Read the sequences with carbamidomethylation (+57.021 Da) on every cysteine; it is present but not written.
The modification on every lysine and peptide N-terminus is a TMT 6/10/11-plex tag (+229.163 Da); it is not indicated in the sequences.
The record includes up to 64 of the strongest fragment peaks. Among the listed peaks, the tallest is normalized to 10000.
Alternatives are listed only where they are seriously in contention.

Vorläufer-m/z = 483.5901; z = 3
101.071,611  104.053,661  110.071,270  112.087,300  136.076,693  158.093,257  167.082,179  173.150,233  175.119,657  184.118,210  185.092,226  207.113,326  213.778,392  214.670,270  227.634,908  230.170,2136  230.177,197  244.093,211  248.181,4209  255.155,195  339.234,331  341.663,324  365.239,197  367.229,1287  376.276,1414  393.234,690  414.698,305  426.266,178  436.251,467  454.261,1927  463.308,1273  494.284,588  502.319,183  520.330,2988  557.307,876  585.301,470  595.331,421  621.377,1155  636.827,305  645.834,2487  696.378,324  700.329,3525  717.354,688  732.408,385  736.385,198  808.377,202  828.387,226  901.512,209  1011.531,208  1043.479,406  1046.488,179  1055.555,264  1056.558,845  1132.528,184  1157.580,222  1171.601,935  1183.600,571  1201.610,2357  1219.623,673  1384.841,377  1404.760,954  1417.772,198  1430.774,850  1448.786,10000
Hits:
1. HSMDQTGSK (0.99)
Matched intensity: 39%; Protein: Cytoskeleton-associated protein 5 (CKAP5, Q14008); Organism: Homo sapiens; Observed mass: 1447.748 Da; Order not shown by the fragments: none
Assigned peaks:
101.071,611 [Q immonium]  104.053,661 [M immonium]  110.071,270 [H immonium]  112.087,300 [?]  136.076,693 [?]  158.093,257 [?]  167.082,179 [?]  173.150,233 [?]  175.119,657 [?]  184.118,210 [b1²⁺]  185.092,226 [?]  207.113,326 [?]  213.778,392 [?]  214.670,270 [?]  227.634,908 [b2²⁺]  230.170,2136 [cleaved tag]  230.177,197 [?]  244.093,211 [?]  248.181,4209 [?]  255.155,195 [?]  339.234,331 [a1]  341.663,324 [b4-H2O²⁺]  365.239,197 [?]  367.229,1287 [b1]  376.276,1414 [y1]  393.234,690 [?]  414.698,305 [b5²⁺]  426.266,178 [a2]  436.251,467 [b2-H2O]  454.261,1927 [b2]  463.308,1273 [y2]  494.284,588 [?]  502.319,183 [y3-H2O]  520.330,2988 [y3]  557.307,876 [a3]  585.301,470 [b3]  595.331,421 [?]  621.377,1155 [y4]  636.827,305 [?]  645.834,2487 [?]  696.378,324 [?]  700.329,3525 [b4]  717.354,688 [?]  732.408,385 [y5-NH3]  736.385,198 [?]  808.377,202 [?]  828.387,226 [b5]  901.512,209 [?]  1011.531,208 [?]  1043.479,406 [?]  1046.488,179 [?]  1055.555,264 [?]  1056.558,845 [?]  1132.528,184 [?]  1157.580,222 [?]  1171.601,935 [?]  1183.600,571 [?]  1201.610,2357 [?]  1219.623,673 [?]  1384.841,377 [?]  1404.760,954 [?]  1417.772,198 [?]  1430.774,850 [?]  1448.786,10000 [?]

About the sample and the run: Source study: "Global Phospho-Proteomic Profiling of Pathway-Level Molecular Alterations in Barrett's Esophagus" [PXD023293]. Sample from Homo sapiens. Protease used: trypsin. Data acquired on Q Exactive HF-X. Where isotope peaks gave a fragment's charge, it was converted to its singly charged m/z.